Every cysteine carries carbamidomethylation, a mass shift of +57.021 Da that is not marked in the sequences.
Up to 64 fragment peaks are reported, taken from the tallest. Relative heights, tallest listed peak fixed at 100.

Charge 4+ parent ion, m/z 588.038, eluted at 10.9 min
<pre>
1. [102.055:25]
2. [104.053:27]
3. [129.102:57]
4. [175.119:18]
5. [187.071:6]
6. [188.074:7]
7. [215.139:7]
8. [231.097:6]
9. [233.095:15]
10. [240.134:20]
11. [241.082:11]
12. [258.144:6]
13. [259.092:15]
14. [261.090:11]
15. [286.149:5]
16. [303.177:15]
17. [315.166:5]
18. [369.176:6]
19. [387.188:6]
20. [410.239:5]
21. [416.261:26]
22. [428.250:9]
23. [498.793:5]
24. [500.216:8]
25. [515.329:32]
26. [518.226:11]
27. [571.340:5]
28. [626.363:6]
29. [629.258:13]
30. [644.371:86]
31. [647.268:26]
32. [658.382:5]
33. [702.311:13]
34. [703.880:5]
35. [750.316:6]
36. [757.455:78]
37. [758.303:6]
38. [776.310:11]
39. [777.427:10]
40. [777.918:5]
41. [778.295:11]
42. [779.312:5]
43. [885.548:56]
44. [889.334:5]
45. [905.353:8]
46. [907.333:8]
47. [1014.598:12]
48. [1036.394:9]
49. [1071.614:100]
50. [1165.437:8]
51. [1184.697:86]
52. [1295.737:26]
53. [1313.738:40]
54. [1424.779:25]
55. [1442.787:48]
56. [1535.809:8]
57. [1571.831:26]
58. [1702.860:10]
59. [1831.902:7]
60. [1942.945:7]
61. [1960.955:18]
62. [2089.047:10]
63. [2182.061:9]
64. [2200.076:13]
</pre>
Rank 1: MEKEEMEEELGEKIEVLQR
Confidence in the match: 99%
Other possibilities: none close
Chemical formula: C98H165N25O37S2; Matched intensity: 84%; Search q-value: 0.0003; Precursor neutral mass: 2348.123 Da; Residues whose order the peaks leave open: M1-E2
Peak labels: [(175.119, "y1"), (303.177, "y2"), (416.261, "y3"), (515.329, "y4"), (644.371, "y5"), (757.455, "y6"), (885.548, "y7"), (1014.598, "y8"), (1071.614, "y9"), (1184.697, "y10"), (1313.738, "y11"), (1442.787, "y12"), (1571.831, "y13"), (1702.860, "y14"), (1831.902, "y15"), (1960.955, "y16"), (2089.047, "y17"), (261.090, "b2"), (518.226, "b4"), (647.268, "b5"), (1036.394, "b8"), (1165.437, "b9"), (286.149, "y2-NH3"), (626.363, "y5-H2O"), (498.793, "y8-H2O++"), (1295.737, "y11-H2O"), (1424.779, "y12-H2O"), (1942.945, "y16-H2O"), (2200.076, "y18-H2O"), (500.216, "b4-H2O"), (629.258, "b5-H2O"), (889.334, "b7-H2O"), (233.095, "a2"), (187.071, "GE internal"), (231.097, "EE-CO internal"), (240.134, "EK-H2O internal"), (241.082, "EE-H2O internal"), (258.144, "EK internal"), (259.092, "EE internal"), (315.166, "GEK internal"), (369.176, "EKE-H2O internal"), (387.188, "EKE internal"), (428.250, "LGEK internal"), (102.055, "Imm-E"), (104.053, "Imm-M")]

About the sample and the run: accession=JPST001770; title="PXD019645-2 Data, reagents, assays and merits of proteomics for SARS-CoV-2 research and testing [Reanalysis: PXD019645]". Protein digestion was performed with trypsin. The instrument used was Orbitrap Fusion Lumos.